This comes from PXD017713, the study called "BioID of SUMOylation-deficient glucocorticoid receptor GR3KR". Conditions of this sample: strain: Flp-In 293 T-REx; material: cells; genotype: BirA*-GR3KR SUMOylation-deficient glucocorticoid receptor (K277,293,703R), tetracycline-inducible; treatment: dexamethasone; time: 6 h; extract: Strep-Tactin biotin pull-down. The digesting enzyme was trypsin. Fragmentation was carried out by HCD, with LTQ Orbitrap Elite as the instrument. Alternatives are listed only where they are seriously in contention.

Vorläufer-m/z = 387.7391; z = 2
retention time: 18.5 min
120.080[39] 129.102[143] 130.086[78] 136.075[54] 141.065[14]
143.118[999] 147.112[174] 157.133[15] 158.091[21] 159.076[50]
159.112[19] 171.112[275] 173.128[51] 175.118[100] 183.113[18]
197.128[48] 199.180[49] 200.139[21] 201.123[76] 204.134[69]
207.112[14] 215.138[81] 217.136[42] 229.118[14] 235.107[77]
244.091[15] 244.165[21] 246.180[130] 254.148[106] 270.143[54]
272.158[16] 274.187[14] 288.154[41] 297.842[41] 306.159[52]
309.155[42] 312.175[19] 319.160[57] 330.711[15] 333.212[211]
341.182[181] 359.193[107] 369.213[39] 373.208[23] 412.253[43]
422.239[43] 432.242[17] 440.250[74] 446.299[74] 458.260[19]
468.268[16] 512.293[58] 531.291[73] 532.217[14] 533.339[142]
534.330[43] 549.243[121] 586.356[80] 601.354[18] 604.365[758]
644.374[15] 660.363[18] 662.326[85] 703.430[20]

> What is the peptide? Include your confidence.
AVASLSVK
Match confidence: 0.99
Competing matches: none in contention

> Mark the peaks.
129.10 (y1-H2O), 130.09 (y1-NH3), 141.07 (AS-H2O internal), 143.12 (a2), 147.11 (y1), 159.08 (AS internal), 171.11 (b2), 173.13 (SL-CO internal), 183.11 (SL-H2O internal), 201.12 (SL internal), 215.14 (y4-NH3++), 246.18 (y2), 254.15 (ASL-H2O internal), 270.14 (SLS-H2O internal), 272.16 (ASL internal), 288.15 (SLS internal), 333.21 (y3), 359.19 (ASLS internal), 446.30 (y4), 586.36 (y6-H2O), 604.37 (y6), 703.43 (y7)

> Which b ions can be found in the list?
b2.

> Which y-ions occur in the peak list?
y1, y2, y3, y4, y6 and y7.

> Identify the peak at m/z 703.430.
The signal at m/z 703.430 is annotated y7: the last 7 residues (VASLSVK), charge 1+.